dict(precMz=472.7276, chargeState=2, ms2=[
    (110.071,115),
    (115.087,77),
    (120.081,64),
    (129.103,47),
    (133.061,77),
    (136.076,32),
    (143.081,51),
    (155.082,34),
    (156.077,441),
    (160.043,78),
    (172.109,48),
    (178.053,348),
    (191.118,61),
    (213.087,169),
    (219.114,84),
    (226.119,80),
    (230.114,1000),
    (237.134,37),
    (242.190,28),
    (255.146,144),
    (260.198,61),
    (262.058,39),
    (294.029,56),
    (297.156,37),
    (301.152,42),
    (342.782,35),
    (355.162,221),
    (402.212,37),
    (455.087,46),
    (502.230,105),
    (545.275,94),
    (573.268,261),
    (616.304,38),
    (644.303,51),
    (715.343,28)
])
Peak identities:
  115.087 a2
  120.081 imm(F)
  133.061 y1
  143.081 b2
  213.087 y2-NH3
  226.119 int APG
  230.114 y2
  297.156 b4
  301.152 y3
  355.162 int PGAE
  502.230 int PGAEF
  573.268 int PGAEFA
  644.303 b7
  715.343 b8
Proposed sequence: AAPGAEFAPN (prob. 99%)
Theoretical neutral mass: 943.4399 Da
Precursor error: +0.7 ppm
Share of listed intensity explained: 54%
Protein's organism: Homo sapiens
Measured neutral mass: 943.441 Da

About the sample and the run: Sample from Homo sapiens. The study asks how the ubiquitin ligase adaptor SPOP modifies ZMYND8 in clear cell renal cell carcinoma and drives mTOR inhibitor resistance. For this dataset, tagged ZMYND8 was co-expressed with ubiquitin and SPOP in 293T cells and immunopurified (anti-HA or anti-Flag) to map ubiquitination sites. The sample: strain: HEK293T; material: cell lysate immunoprecipitate; genotype: overexpression of tagged ZMYND8, ubiquitin and SPOP. The peptides result from digestion with trypsin. Analysis was carried out on LTQ Orbitrap Elite. The peak lists were processed by MaxQuant, which moves fragments of known charge to their 1+ m/z.